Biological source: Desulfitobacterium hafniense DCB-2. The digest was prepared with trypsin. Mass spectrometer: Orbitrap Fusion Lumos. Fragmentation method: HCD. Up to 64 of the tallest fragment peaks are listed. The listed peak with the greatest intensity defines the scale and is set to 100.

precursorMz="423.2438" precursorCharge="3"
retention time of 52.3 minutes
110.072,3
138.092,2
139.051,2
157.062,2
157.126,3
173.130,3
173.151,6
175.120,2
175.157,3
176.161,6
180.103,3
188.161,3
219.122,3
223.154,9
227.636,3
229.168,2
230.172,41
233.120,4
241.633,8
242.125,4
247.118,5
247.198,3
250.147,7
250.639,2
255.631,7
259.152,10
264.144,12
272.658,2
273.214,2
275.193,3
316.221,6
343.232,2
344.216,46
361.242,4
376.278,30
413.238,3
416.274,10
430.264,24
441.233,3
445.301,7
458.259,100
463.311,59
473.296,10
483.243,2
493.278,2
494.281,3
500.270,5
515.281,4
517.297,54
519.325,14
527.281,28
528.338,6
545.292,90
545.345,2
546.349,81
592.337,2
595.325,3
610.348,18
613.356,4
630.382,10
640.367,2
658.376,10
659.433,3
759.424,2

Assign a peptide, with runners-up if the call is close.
{"(tmt)-NNSIM(ox)SK(tmt)": 0.99}

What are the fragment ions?
223.154 y2-H2O^2, 230.172 whole tag, 316.221 a1, 344.216 b1, 376.278 y1, 430.264 a2, 441.233 b2-NH3, 445.301 y2-H2O, 458.259 b2, 463.311 y2, 517.297 a3, 527.281 b3-H2O, 545.292 b3, 546.349 y3-CH4SO, 592.337 y3-H2O, 610.348 y3, 630.382 a4, 640.367 b4-H2O, 658.376 b4, 659.433 y4-CH4SO

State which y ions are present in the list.
y1, y2 and y3.